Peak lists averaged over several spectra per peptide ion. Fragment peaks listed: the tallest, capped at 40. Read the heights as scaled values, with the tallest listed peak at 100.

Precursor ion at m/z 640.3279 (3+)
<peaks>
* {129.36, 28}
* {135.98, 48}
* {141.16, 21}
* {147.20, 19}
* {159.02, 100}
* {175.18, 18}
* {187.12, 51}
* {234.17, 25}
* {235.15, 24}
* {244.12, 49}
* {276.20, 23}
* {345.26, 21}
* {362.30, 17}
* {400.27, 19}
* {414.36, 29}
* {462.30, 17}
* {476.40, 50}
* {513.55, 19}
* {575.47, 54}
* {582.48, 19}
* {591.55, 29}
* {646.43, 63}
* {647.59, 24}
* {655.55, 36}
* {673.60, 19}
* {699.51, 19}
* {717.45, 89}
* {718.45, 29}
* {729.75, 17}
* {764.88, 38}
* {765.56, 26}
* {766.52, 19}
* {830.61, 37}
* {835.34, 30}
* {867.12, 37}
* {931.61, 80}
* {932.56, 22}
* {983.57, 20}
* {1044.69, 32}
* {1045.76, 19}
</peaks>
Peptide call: DAGM[Oxidation]ALYHLTLAAVNQSK (0.99)
Modifications: oxidation on M4; Elemental formula: C83H135N23O27S; Cleavages seen: 15 of 17
Annotated peaks: {"147.20": "y1", "234.17": "y2", "362.30": "y3", "476.40": "y4", "575.47": "y5", "646.43": "y6", "717.45": "y7", "830.61": "y8", "931.61": "y9", "1044.69": "y10", "591.55": "y11^2", "729.75": "y13^2", "764.88": "y14^2", "867.12": "y16^2", "187.12": "b2", "244.12": "b3", "462.30": "b5", "345.26": "y3-17", "699.51": "y7-18", "582.48": "y11-18^2", "159.02": "a2", "135.98": "imm Y", "647.59": "y6 isotope", "718.45": "y7 isotope", "932.56": "y9 isotope", "1045.76": "y10 isotope"}

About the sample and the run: The sample derives from Zea mays. Tandem mass spectra were obtained by HCD. Fragments were measured at unit resolution, so match them within 0.5 m/z.